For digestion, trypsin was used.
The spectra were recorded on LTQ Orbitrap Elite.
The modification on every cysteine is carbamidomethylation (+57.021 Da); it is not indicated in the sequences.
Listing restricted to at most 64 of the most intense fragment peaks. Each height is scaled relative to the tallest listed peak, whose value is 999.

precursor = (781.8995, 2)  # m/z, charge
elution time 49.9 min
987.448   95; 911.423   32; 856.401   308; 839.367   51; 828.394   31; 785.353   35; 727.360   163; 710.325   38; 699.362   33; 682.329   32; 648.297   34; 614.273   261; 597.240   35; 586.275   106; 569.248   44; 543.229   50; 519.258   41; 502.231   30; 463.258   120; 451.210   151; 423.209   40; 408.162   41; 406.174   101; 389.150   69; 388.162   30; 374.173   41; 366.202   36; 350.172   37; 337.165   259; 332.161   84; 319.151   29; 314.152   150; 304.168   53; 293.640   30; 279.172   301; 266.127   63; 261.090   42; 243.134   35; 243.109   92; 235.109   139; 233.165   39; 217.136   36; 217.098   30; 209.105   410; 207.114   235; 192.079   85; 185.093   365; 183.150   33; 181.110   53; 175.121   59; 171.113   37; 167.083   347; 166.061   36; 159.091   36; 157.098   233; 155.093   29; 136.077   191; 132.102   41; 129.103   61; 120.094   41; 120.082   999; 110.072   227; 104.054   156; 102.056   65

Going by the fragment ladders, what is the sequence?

Precursor neutral mass is 1561.784 Da (m/z 781.8995, charge state 2+).

y fragments, read from the C-terminus, starting with one water and one proton (19.018):
y1 132.102: +113.084 = L/I
y2 279.172: +147.070 = F
y3 366.202: +87.030 = S
y4 463.258: +97.056 = P
Remaining mass between the last y ion and MH+: 1099.53 = a gap, left open

b-ion series, N-terminus onward, starting at 1.007 (a proton):
b2 209.105: +208.098 = a gap that could be A + H
b3 337.165: +128.060 = Q
b4 451.210: +114.045 = N
b5 614.273: +163.063 = Y
b6 727.360: +113.087 = L/I
b7 856.401: +129.041 = E
b8 987.448: +131.047 = M

b 987.448 plus y 463.258 differs from the neutral mass plus two protons by 113.09 = L/I

Result: <gap 208.098>QNYLEMLPSFL, incomplete where a mass is shown. Read L as L or I.

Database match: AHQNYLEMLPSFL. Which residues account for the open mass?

208.098 Da is AH, whose residues add up to 208.096.
Total: 1561.760 Da calculated, 1561.784 Da from the precursor.

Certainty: 99%
Identified fragments:
* 132.102 = y1
* 279.172 = y2
* 366.202 = y3
* 463.258 = y4
* 209.105 = b2
* 337.165 = b3
* 451.210 = b4
* 614.273 = b5
* 727.360 = b6
* 856.401 = b7
* 987.448 = b8
* 319.151 = b3-H2O
* 597.240 = b5-NH3
* 710.325 = b6-NH3
* 839.367 = b7-NH3
* 181.110 = a2
* 586.275 = a5
* 699.362 = a6
* 157.098 = int PS-CO
* 167.083 = int PS-H2O
* 185.093 = int PS
* 207.114 = int SF-CO
* 217.098 = int SF-H2O
* 235.109 = int SF
* 243.109 = int QN
* 243.134 = int LE
* 266.127 = int HQ
* 314.152 = int PSF-H2O
* 332.161 = int PSF
* 406.174 = int QNY
* 519.258 = int QNYL
* 102.056 = immonium E
* 104.054 = immonium M
* 110.072 = immonium H
* 120.082 = immonium F
* 136.077 = immonium Y